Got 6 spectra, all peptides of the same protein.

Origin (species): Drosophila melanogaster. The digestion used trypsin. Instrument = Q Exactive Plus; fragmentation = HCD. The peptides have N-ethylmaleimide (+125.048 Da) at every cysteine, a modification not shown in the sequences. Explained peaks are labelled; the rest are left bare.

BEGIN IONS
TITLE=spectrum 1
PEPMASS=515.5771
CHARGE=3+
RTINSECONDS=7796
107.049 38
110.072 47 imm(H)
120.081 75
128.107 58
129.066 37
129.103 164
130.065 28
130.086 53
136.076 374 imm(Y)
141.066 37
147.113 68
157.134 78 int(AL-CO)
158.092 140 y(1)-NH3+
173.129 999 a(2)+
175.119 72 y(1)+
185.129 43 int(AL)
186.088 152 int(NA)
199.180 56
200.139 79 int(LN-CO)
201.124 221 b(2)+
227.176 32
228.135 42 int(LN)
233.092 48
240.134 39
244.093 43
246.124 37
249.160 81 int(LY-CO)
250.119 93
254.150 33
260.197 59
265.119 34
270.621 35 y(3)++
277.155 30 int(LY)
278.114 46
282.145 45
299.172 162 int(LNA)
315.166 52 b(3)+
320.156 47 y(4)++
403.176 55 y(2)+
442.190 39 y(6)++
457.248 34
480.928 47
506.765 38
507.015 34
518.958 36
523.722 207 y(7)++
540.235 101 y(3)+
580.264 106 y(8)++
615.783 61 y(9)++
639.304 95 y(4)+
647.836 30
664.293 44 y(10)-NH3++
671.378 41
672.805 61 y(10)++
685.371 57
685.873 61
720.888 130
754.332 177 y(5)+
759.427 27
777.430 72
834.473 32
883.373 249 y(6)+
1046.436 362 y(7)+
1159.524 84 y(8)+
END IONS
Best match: SLNALYEDVHCR (confidence 0.99)

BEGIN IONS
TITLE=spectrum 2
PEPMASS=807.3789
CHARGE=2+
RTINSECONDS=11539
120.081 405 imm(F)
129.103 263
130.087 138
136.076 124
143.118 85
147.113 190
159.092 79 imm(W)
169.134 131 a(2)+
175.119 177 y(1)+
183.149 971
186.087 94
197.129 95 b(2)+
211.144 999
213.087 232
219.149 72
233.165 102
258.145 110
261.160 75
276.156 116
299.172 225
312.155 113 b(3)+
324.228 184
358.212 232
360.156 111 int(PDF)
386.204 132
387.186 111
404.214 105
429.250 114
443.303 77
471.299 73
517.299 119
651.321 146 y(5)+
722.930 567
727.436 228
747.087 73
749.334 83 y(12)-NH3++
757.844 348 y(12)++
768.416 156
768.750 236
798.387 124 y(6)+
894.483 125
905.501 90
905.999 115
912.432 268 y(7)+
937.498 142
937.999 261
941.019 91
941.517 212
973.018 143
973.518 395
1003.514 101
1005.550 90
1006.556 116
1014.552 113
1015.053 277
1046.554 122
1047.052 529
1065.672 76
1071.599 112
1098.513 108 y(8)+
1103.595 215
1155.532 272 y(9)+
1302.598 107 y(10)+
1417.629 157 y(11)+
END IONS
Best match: VPDFGWNFSNFQR (confidence 0.99)

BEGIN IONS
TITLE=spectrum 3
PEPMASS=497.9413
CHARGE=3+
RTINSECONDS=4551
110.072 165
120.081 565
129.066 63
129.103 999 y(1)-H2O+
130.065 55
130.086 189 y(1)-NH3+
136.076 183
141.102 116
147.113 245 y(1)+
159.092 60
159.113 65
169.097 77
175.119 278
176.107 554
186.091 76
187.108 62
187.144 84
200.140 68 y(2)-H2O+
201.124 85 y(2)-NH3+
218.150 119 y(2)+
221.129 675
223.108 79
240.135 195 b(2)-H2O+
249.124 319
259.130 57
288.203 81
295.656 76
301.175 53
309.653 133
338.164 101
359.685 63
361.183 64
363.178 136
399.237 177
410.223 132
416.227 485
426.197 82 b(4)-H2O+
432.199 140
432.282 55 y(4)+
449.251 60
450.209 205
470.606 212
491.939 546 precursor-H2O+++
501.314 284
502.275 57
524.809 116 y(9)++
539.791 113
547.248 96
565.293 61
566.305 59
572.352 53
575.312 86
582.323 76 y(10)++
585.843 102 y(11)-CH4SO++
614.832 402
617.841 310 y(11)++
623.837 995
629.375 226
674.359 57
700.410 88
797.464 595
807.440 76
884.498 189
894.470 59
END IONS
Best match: EKADIM[+15.9949]DKLTIAK (confidence 0.99)
Looks chimeric with: FTPAGHSPAGAGGVIR [z=3] - y(1)+ 175.119, b(2)+ 249.124, y(2)+ 288.203, y(5)+ 501.314, y(6)+ 572.352, y(7)+ 629.375, y(8)+ 700.410, y(9)+ 797.464, y(10)+ 884.498

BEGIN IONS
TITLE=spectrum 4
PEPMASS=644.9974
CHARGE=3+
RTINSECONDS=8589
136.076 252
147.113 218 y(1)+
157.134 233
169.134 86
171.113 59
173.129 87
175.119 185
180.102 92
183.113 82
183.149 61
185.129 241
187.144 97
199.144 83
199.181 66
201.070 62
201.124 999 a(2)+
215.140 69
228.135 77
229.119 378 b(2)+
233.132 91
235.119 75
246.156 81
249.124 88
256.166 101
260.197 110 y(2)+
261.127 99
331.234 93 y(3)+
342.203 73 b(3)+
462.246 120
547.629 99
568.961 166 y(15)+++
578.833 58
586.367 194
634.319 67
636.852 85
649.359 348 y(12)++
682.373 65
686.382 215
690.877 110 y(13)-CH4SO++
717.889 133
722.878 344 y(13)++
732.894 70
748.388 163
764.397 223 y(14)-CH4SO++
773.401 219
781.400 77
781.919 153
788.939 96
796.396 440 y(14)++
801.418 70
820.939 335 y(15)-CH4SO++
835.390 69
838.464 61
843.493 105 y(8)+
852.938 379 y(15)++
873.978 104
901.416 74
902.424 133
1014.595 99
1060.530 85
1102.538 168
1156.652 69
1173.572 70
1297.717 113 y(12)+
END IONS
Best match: DLLM[+15.9949]M[+15.9949]PNDKGDLNIALK (confidence 0.99)

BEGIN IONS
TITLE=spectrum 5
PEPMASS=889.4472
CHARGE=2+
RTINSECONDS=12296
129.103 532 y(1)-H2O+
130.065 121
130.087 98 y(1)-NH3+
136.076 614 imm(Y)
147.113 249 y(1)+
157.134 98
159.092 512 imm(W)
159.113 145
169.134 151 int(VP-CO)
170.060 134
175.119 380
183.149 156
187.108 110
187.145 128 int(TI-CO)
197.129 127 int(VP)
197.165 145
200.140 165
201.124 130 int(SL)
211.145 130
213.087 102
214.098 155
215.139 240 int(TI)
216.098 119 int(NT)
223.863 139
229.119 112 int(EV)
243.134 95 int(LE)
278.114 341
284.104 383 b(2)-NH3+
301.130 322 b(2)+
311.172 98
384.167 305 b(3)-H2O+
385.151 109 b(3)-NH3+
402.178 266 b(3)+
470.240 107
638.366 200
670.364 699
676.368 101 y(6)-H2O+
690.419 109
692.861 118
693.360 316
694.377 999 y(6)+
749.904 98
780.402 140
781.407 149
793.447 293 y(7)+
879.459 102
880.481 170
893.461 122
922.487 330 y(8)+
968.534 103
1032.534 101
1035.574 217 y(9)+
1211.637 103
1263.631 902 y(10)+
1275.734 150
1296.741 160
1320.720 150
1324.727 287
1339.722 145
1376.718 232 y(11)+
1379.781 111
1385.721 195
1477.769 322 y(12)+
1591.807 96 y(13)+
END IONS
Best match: WNTICLEVPYSSLK (confidence 0.99)

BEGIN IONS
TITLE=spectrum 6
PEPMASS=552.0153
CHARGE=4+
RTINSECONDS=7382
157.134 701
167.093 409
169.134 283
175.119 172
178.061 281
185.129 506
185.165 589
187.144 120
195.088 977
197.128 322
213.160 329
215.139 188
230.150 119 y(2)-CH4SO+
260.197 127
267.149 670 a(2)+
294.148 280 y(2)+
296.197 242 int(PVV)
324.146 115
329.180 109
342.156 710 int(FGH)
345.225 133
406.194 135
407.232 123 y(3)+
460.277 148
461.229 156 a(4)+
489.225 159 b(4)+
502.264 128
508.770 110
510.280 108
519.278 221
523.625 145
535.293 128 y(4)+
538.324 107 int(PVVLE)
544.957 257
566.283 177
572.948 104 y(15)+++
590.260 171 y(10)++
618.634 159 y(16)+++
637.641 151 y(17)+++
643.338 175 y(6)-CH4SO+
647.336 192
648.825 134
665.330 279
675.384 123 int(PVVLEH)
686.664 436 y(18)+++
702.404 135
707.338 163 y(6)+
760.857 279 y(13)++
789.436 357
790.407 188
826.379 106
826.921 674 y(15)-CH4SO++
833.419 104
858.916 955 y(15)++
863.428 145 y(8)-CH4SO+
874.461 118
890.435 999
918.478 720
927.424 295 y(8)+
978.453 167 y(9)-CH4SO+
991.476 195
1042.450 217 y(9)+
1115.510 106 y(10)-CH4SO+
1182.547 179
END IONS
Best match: FFGHPVVLEHDGYGDQLM[+15.9949]K (confidence 0.99)

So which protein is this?
Dual E2 ubiquitin-conjugating enzyme/E3 ubiquitin-protein ligase BIRC6 (Bruce, A0A0B4KG50).